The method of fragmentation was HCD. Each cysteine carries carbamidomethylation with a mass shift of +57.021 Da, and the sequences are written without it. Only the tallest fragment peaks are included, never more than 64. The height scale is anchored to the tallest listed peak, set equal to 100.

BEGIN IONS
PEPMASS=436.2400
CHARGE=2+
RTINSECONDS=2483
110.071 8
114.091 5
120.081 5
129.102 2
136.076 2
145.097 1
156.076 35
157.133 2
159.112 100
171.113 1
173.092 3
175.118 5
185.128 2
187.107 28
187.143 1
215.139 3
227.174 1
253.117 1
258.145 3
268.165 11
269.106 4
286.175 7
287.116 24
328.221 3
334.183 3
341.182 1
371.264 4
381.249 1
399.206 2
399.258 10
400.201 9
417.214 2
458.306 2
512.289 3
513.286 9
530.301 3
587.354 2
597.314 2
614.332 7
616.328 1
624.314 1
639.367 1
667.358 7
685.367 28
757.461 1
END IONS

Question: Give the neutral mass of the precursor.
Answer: By the relation M = (m/z − 1.00728) × 2, M is 870.465 Da.

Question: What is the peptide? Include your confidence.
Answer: SVATLLMH
Posterior probability: 0.99

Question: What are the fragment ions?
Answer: 159.112: a2, 156.076: y1, 187.107: b2, 685.367: y6, 287.116: y2, 268.165: ATL-H2O internal, 399.258: ATLL internal, 400.201: y3, 513.286: y4, 110.071: Imm-H, 667.358: y6-H2O, 614.332: y5, 286.175: ATL internal, 269.106: y2-H2O, 328.221: TLL internal, 215.139: TL internal, 173.092: AT internal, 258.145: b3, 334.183: y6-H2O++, 187.143: TL-CO internal, 227.174: LL internal, 341.182: b4-H2O, 145.097: AT-CO internal, 171.113: VA internal

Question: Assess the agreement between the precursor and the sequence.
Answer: Taking 436.2389 as the calculated m/z, the error equals +2.4 ppm.